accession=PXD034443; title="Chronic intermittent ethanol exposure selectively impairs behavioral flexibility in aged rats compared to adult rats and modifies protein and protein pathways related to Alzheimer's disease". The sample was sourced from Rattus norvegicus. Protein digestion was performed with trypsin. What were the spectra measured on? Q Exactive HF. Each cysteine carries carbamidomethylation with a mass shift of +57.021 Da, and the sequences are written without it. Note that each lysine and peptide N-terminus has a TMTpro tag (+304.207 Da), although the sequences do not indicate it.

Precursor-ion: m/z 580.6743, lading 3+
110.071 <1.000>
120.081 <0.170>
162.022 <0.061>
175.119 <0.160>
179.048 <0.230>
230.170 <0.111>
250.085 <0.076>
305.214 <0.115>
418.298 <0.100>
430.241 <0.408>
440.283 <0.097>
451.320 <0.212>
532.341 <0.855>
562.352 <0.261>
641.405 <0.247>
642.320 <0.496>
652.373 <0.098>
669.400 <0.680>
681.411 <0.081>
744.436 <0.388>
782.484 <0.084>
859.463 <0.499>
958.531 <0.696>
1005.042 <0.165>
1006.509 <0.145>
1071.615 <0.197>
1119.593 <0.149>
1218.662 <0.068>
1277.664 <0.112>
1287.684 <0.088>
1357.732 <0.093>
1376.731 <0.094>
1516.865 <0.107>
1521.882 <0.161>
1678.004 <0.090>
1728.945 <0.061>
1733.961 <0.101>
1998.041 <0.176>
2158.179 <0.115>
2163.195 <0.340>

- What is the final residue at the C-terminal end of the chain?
  Arginine, written R.

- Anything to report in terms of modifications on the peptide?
  Negative.

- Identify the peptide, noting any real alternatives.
  1) LNHLVDSLQQLR, secure

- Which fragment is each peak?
  175.119,y1+ +R
744.436,y6+
859.463,y7+ +D
958.531,y8+ +V
1071.615,y9+ +L
418.298,b1+ +L
532.341,b2+ +N
669.400,b3+ +H
782.484,b4+ +L
652.373,b3-NH3+
641.405,a3+
110.071,immonium H
305.214,intact tag

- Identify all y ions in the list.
  y1, y6, y7, y8 and y9.

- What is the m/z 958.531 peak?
  The peak at m/z 958.531 comes from y8+, that is, the last 8 residues (VDSLQQLR), charge 1+.